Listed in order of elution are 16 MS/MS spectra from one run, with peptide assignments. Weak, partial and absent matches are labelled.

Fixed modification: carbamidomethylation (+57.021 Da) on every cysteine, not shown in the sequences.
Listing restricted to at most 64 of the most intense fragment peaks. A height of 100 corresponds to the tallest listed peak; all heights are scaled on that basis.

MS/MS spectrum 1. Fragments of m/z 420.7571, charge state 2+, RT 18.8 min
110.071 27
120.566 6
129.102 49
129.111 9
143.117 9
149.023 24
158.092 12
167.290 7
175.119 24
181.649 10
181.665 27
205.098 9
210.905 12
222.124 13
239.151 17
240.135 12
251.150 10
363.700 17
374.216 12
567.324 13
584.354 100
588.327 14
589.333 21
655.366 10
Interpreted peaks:
mz,ion
175.119,y1+ +R
374.216,y4+ +GAA
584.354,y6+ +PI
158.092,y1-NH3+
567.324,y6-NH3+
239.151,b2-H2O+
240.135,b2-NH3+
Putative IDs:
1) KQPIGAAR - 0.90
PTMs: none
Calculated monoisotopic mass: 839.4977 Da

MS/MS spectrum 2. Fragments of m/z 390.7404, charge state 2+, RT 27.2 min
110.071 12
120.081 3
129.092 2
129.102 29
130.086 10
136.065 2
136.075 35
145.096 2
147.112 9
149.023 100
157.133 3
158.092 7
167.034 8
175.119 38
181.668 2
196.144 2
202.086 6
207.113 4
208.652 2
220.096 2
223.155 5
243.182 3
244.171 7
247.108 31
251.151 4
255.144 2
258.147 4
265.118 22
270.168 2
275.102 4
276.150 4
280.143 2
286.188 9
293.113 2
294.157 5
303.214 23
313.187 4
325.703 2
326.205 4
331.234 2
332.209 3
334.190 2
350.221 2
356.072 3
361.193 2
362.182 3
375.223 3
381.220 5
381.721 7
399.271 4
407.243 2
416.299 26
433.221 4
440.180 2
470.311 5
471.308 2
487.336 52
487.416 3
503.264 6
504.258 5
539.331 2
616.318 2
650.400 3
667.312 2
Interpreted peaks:
mz,ion
147.112,y1+ +K
331.234,y3+ +AI
539.331,y5+ +HA
270.168,y5++
129.102,y1-H2O+
130.086,y1-NH3+
361.193,b3-H2O+
362.182,b3-NH3+
433.221,b4-NH3+
503.264,b5-H2O+
504.258,b5-NH3+
110.071,immonium H
Putative IDs:
1) QLHAAIK - 0.80
2) none of these - 0.20

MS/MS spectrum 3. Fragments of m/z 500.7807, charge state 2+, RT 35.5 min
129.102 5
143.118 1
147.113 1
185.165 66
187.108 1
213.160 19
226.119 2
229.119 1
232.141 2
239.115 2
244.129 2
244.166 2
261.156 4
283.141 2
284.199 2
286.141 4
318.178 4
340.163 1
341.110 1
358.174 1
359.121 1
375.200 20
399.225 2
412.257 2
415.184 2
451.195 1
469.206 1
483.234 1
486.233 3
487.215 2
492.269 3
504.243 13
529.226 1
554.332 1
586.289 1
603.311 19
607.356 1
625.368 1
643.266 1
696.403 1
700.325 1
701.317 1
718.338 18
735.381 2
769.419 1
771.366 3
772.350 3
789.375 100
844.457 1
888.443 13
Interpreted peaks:
mz,ion
375.200,y3+ +AER
504.243,y4+ +E
603.311,y5+ +V
213.160,b2+ +LV
358.174,y3-NH3+
486.233,y4-H2O+
487.215,y4-NH3+
586.289,y5-NH3+
185.165,a2+
187.108,internal-VS
229.119,internal-VE
Putative IDs:
1) LVSPVEAER picked at isotope +1 - 0.75
2) none of these - 0.25
Likely also present: LVADVEGGNK, charge 2, m/z 501.27; its peaks: y1+ 147.113, y2+ 261.156, b3+ 284.199, y3+ 318.178, b4+ 399.225, y7+ 718.338, y8+ 789.375, y9+ 888.443

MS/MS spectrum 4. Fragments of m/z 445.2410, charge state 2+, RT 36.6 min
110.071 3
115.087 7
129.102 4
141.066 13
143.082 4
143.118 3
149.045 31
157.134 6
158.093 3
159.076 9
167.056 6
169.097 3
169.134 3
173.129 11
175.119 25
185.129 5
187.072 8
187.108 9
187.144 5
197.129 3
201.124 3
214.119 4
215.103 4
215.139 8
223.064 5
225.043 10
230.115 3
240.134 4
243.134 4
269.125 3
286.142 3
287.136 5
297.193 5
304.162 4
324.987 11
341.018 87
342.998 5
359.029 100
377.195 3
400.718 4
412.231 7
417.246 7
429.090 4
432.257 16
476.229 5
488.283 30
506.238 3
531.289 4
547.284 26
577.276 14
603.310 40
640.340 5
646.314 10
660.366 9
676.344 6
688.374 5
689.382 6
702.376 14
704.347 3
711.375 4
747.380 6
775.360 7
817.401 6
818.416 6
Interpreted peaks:
mz,ion
175.119,y1+ +R
432.257,y4+ +SVA
547.284,y5+ +D
660.366,y6+ +L
230.115,b3+ +AGT
158.093,y1-NH3+
400.718,y8-H2O++
Putative IDs:
1) AGTLDSVAR - 0.90
PTMs: none
Calculated monoisotopic mass: 888.4665 Da
Likely also present: ADVDAIER, charge 2, m/z 444.73; its peaks: b2+ 187.072, b3+ 286.142, y2+ 304.162, y3+ 417.246, y4+ 488.283, y5+ 603.310, y6+ 702.376, y7+ 817.401

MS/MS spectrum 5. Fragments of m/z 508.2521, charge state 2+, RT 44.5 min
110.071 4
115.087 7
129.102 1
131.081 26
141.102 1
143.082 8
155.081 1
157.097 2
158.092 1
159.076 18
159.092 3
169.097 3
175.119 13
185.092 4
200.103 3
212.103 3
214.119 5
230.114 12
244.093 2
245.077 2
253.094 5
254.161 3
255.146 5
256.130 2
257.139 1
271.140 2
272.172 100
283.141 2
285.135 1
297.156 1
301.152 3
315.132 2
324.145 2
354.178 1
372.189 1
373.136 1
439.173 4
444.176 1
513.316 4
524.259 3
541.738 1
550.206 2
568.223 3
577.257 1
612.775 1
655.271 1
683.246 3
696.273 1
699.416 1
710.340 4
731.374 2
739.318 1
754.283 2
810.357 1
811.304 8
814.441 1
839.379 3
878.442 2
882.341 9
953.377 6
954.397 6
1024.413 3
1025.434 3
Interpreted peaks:
mz,ion
175.119,y1+ +R
731.374,y7+
878.442,y8+ +F
285.135,b2+ +HF
158.092,y1-NH3+
257.139,a2+
110.071,immonium H
Putative IDs:
1) HFELGAADR - 0.90
PTMs: none
Calculated monoisotopic mass: 1014.4883 Da
Likely also present: SAAAAAGADEWHDPR, charge 3, m/z 508.90; its peaks: b2+ 159.076, b3+ 230.114, y2+ 272.172, b4+ 301.152, b5+ 372.189, y4+ 524.259, y5+ 710.340, y6+ 839.379

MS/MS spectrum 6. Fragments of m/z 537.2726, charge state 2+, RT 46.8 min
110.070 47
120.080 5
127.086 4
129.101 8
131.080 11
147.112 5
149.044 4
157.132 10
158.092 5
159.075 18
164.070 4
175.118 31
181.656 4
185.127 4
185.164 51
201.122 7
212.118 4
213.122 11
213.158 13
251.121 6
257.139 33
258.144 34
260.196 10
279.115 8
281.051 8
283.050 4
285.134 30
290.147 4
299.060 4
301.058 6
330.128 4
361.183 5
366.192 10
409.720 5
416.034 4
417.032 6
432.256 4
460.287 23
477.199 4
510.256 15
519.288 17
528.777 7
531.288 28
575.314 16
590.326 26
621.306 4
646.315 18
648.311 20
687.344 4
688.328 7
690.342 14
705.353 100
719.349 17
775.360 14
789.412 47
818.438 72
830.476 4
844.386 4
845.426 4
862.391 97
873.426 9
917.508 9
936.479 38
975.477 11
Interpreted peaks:
mz,ion
175.118,y1+ +R
460.287,y4+ +IAT
575.314,y5+ +D
690.342,y6+ +D
789.412,y7+ +V
936.479,y8+ +F
285.134,b2+ +HF
158.092,y1-NH3+
366.192,b3-H2O+
257.139,a2+
330.128,internal-VDD
477.199,internal-FVDD
110.070,immonium H
120.080,immonium F
Putative IDs:
1) HFVDDIATR - 0.99
PTMs: none
Calculated monoisotopic mass: 1072.5302 Da
Likely also present: VLSEDGLADR, charge 2, m/z 537.77; its peaks: b2+ 213.158, y2+ 290.147, y3+ 361.183, y5+ 531.288, y6+ 646.315, y7+ 775.360, y8+ 862.391, y9+ 975.477

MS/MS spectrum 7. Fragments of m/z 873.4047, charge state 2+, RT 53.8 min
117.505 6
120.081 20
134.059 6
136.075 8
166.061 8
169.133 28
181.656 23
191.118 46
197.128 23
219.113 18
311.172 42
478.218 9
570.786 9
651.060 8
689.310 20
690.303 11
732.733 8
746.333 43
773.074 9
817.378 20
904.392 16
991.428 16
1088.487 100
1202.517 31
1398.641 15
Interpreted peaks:
mz,ion
478.218,y4+
689.310,y6+ +PN
746.333,y7+ +G
817.378,y8+ +A
904.392,y9+ +S
991.428,y10+ +S
1088.487,y11+ +P
1202.517,y12+ +N
1398.641,y14+ +PV
219.113,b2+ +AF
191.118,a2+
169.133,internal-PV-CO
197.128,internal-PV
311.172,internal-PVN
120.081,immonium F
Putative IDs:
1) AFEPVNPSSAGPNSDEK - 0.99
PTMs: none
Calculated monoisotopic mass: 1744.7904 Da

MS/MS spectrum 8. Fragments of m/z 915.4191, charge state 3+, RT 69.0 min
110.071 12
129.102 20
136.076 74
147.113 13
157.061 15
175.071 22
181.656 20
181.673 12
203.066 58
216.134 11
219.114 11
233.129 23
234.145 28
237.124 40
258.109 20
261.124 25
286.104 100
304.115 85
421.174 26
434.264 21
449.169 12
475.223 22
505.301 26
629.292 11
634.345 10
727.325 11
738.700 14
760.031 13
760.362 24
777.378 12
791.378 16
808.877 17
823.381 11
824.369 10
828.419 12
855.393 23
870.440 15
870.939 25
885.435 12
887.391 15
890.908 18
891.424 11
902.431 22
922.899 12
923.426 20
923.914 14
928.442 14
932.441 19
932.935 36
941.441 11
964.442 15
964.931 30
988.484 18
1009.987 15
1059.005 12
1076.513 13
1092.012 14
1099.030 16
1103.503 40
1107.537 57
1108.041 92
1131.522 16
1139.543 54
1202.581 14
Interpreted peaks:
mz,ion
147.113,y1+ +K
234.145,y2+ +S
434.264,y4+ +TV
505.301,y5+ +A
634.345,y6+ +E
828.419,y8+ +GH
1076.513,y10+ +TM[Oxidation]
902.431,y16++
1139.543,y20++
203.066,b2+ +SD
304.115,b3+ +T
129.102,y1-H2O+
216.134,y2-H2O+
870.440,y16-CH4SO++
1107.537,y20-CH4SO++
286.104,b3-H2O+
449.169,b4-H2O+
175.071,a2+
475.223,internal-PYVD
110.071,immonium H
136.076,immonium Y
870.939,y16-CH4SO++ isotope
1108.041,y20-CH4SO++ isotope
Putative IDs:
1) SDTYPYVDIREDDVTM[Oxidation]GHEATVSK - 0.90
PTMs: oxidation on M16
Calculated monoisotopic mass: 2743.2283 Da

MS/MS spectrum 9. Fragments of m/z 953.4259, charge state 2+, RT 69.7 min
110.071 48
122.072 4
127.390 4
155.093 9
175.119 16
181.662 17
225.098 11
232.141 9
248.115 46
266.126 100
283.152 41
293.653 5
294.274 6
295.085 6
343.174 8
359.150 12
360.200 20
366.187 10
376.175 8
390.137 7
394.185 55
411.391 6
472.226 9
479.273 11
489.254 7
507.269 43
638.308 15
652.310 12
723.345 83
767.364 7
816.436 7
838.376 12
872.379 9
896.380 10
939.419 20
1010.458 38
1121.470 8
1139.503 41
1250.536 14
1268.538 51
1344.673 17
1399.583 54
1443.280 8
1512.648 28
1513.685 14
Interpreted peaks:
mz,ion
175.119,y1+ +R
232.141,y2+ +G
360.200,y3+ +Q
652.310,y5+ +YE
723.345,y6+ +A
838.376,y7+ +D
939.419,y8+ +T
1010.458,y9+ +A
1139.503,y10+ +E
1268.538,y11+ +E
1399.583,y12+ +M
1512.648,y13+ +L
266.126,b3+ +GAH
394.185,b4+ +Q
507.269,b5+ +L
638.308,b6+ +M
343.174,y3-NH3+
1250.536,y11-H2O+
248.115,b3-H2O+
376.175,b4-H2O+
489.254,b5-H2O+
366.187,a4+
479.273,a5+
390.137,internal-MEE
110.071,immonium H
Putative IDs:
1) GAHQLMEEATDAYEQGR - 0.99
PTMs: none
Calculated monoisotopic mass: 1904.8323 Da

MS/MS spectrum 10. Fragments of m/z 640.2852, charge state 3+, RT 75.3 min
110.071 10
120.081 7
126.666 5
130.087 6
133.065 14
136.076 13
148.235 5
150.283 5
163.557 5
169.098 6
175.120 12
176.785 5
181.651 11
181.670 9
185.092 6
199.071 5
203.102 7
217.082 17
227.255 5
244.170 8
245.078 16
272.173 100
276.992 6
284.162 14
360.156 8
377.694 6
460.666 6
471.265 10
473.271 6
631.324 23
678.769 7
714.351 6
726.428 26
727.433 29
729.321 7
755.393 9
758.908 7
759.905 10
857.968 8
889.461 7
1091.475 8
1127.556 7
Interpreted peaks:
mz,ion
175.120,y1+ +R
272.173,y2+ +P
631.324,y5+ +PFD
1091.475,y10+
245.078,b2+ +DE
729.321,b6+
217.082,a2+
360.156,internal-PFD
110.071,immonium H
120.081,immonium F
136.076,immonium Y
Putative IDs:
1) DEYLAHVEGGGCPFDPR - 0.90
PTMs: only the fixed ones
Calculated monoisotopic mass: 1917.8316 Da

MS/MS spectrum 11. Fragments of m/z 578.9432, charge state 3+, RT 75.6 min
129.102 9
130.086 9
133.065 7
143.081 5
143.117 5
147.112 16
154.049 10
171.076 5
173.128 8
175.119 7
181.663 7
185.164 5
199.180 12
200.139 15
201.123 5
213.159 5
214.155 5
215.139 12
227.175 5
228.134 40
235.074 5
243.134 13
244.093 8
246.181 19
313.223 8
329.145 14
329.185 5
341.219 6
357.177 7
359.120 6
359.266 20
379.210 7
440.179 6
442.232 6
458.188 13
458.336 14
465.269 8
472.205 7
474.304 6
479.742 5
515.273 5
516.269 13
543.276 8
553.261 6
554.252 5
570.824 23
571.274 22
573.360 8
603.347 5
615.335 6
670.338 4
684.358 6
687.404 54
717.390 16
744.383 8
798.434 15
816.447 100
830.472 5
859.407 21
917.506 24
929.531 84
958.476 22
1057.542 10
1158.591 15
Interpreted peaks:
mz,ion
175.119,y1+ +R
379.210,y3+ +GF
516.269,y4+ +H
615.335,y5+ +V
744.383,y6+ +E
859.407,y7+ +D
958.476,y8+ +V
479.742,y8++
1057.542,y9+ +V
1158.591,y10+ +T
235.074,b2+ +SM[Oxidation]
171.076,b2-CH4SO+
Putative IDs:
1) SM[Oxidation]GDAVTVVDEVHGFR - 0.90
PTMs: oxidation on M2
Calculated monoisotopic mass: 1733.8043 Da
Likely also present: GGILENDVIVK, charge 2, m/z 578.83; its peaks: y1+ 147.112, b3+ 228.134, y2+ 246.181, b4+ 341.219, y3+ 359.266, y4+ 458.336, y5+ 573.360, y6+ 687.404, y7+ 816.447, y8+ 929.531

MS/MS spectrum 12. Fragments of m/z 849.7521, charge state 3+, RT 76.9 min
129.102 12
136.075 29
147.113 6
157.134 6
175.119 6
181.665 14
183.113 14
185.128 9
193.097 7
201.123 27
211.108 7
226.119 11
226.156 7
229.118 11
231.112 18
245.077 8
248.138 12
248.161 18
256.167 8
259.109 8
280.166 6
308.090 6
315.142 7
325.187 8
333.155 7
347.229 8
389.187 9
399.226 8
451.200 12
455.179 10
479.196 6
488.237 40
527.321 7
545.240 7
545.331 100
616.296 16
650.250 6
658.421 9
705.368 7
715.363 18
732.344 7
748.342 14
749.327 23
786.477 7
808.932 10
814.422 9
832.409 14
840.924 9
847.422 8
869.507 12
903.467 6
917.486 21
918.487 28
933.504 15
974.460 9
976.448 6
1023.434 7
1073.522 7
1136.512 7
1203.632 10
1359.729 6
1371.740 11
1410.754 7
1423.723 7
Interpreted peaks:
mz,ion
147.113,y1+ +K
488.237,y4+ +PDE
616.296,y6+ +GA
715.363,y7+ +V
814.422,y8+ +V
974.460,y9+ +C
1073.522,y10+ +V
229.118,b2+ +EV
129.102,y1-H2O+
211.108,b2-H2O+
455.179,b4-H2O+
201.123,a2+
226.119,internal-GAP
256.167,internal-VVG
325.187,internal-VGAP
399.226,internal-VVAE
Putative IDs:
1) EVEDVVAEHPAVAQVCVVGAPDEK - 0.90
PTMs: only the fixed ones
Calculated monoisotopic mass: 2546.2323 Da
Likely also present: QFGYGNVM[Oxidation]QIPTVTK, charge 2, m/z 849.93; its peaks: y2+ 248.161, b3+ 333.155, y3+ 347.229, y5+ 545.331, y7+ 786.477, y8+ 933.504, y13+ 1423.723

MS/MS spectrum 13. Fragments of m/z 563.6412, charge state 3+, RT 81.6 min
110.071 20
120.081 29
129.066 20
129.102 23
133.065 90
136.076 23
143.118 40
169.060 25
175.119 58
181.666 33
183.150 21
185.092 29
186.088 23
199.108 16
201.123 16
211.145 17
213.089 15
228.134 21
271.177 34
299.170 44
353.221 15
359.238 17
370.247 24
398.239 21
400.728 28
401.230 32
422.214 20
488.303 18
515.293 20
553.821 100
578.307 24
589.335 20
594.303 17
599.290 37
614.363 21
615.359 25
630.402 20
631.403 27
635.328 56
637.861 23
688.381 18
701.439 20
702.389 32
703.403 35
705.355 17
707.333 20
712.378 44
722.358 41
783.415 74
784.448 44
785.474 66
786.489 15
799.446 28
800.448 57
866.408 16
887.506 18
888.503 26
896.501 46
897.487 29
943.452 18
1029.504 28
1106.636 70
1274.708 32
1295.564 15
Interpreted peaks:
mz,ion
175.119,y1+ +R
599.290,y5+
712.378,y6+ +L
783.415,y7+ +A
896.501,y8+ +L
1106.636,y10+ +PL
553.821,y10++
589.335,y11++ +A
1274.708,y12+ +P
637.861,y12++
688.381,y13++ +T
186.088,b2+ +GQ
169.060,b2-NH3+
888.503,b9-H2O+
110.071,immonium H
Putative IDs:
1) GQQTPAPLLALETHGR - 0.99
PTMs: none
Calculated monoisotopic mass: 1687.9006 Da
Likely also present: KLGLAFAADPSQQLAR, charge 3, m/z 562.65; its peaks: y5+ 615.359, b6+ 630.402, b7+ 701.439, y6+ 702.389, y7+ 799.446, b9+ 887.506

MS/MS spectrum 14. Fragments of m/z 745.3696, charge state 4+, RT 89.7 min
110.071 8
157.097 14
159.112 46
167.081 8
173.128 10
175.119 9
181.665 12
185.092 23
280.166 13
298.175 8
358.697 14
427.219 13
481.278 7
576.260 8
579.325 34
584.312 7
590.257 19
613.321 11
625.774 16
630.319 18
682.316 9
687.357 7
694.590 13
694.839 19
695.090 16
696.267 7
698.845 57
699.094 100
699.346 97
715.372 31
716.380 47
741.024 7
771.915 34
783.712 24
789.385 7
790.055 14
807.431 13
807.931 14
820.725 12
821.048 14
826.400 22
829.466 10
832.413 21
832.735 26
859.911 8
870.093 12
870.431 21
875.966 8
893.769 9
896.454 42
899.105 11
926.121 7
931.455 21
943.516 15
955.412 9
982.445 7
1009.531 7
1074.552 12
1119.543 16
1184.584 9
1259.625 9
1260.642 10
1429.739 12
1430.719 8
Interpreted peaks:
mz,ion
175.119,y1+ +R
579.325,y5+
716.380,y6+ +H
358.697,y6++
829.466,y7+ +L
943.516,y8+ +N
1074.552,y9+ +M
1259.625,y11+ +GQ
630.319,y11++
1429.739,y13+ +GL
715.372,y13++
771.915,y14++ +I
807.431,y15++ +A
875.966,y16++ +H
584.312,y16+++
1119.543,y21++
789.385,y22+++ +Q
870.093,y24+++ +IE
899.105,y25+++ +S
931.455,y26+++ +P
698.845,y26++++
613.321,b6+
159.112,a2+
157.097,internal-PS-CO
167.081,internal-PS-H2O
185.092,internal-PS
280.166,internal-PSI-H2O
298.175,internal-PSI
427.219,internal-PSIE
110.071,immonium H
699.094,y26++++ isotope
699.346,y26++++ 2nd isotope
807.931,y15++ isotope
870.431,y24+++ isotope
Putative IDs:
1) SVPSIEQGNNDSHAIGLGQMNLHGYLAR - 0.99
PTMs: none
Calculated monoisotopic mass: 2977.4465 Da

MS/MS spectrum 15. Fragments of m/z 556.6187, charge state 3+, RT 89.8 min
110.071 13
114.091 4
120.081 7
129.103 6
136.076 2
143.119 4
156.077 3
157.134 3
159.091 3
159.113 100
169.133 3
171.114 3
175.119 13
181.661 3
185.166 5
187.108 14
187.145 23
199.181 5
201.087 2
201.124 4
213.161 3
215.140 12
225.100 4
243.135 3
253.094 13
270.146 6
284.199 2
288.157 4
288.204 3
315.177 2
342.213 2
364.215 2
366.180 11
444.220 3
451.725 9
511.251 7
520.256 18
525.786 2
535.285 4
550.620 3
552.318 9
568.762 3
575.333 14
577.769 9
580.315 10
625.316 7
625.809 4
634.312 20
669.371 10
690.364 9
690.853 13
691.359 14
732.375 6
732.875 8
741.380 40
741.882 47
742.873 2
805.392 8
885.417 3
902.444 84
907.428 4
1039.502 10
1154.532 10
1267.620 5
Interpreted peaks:
mz,ion
175.119,y1+ +R
288.204,y2+ +L
575.333,y4+ +TW
690.364,y5+ +D
805.392,y6+ +D
902.444,y7+ +P
451.725,y7++
1039.502,y8+ +H
520.256,y8++
1154.532,y9+ +D
577.769,y9++
1267.620,y10+ +L
634.312,y10++
690.853,y11++ +L
741.380,y12++ +T
187.108,b2+ +SV
288.157,b3+ +T
885.417,y7-NH3+
511.251,y8-H2O++
568.762,y9-H2O++
732.375,y12-H2O++
270.146,b3-H2O+
159.113,a2+
550.620,precursor-H2O+++
187.145,internal-TL-CO
201.124,internal-VT
215.140,internal-TL
225.100,internal-DH-CO
253.094,internal-DH
366.180,internal-LDH
110.071,immonium H
159.091,immonium W
691.359,y11++ isotope
732.875,y12-H2O++ isotope
741.882,y12++ isotope
Putative IDs:
1) SVTLLDHPDDTWLR - 0.99
PTMs: none
Calculated monoisotopic mass: 1666.8315 Da

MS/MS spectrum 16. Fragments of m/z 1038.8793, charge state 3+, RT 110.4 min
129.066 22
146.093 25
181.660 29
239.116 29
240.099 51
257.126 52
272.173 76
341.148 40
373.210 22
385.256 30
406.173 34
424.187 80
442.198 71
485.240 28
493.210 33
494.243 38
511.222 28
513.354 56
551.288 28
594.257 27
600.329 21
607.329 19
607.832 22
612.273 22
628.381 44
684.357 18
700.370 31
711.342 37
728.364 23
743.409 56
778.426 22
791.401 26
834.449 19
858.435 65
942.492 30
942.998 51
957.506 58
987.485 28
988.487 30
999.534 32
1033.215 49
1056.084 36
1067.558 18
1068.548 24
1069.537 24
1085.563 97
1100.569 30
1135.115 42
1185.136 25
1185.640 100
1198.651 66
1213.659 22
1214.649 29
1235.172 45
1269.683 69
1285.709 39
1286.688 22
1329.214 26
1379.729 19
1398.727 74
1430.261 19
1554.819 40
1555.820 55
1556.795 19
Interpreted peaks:
mz,ion
272.173,y2+ +PR
385.256,y3+ +L
513.354,y4+ +K
628.381,y5+ +D
743.409,y6+ +D
858.435,y7+ +D
957.506,y8+ +V
1085.563,y9+ +Q
1198.651,y10+ +I
1269.683,y11+ +A
1398.727,y12+ +E
1554.819,y14+ +GV
834.449,y15++ +L
942.492,y17++ +SE
1185.136,y22++
257.126,b2+ +QQ
1067.558,y9-H2O+
239.116,b2-H2O+
240.099,b2-NH3+
341.148,b3-NH3+
442.198,b4-NH3+
728.364,b7-H2O+
987.485,b10-H2O+
1100.569,b11-H2O+
1033.215,precursor-NH3+++
373.210,internal-TSAL
942.998,y17++ isotope
988.487,b10-H2O+ isotope
1555.820,y14+ isotope
Putative IDs:
1) QQTTSTVTSALISELGVEAIQVDDDKLPR - 0.99
PTMs: none
Calculated monoisotopic mass: 3113.6092 Da

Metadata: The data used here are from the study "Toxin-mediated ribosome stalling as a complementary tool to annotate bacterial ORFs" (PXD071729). The sample originates from Mycobacterium tuberculosis H37Rv. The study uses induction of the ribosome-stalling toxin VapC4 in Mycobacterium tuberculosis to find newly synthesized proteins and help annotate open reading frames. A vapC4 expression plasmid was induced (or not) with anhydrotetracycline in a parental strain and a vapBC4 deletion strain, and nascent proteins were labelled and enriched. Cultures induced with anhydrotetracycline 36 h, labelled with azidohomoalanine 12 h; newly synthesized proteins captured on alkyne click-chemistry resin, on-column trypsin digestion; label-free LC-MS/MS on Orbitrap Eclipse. Enzyme: trypsin. Acquired on Orbitrap Eclipse.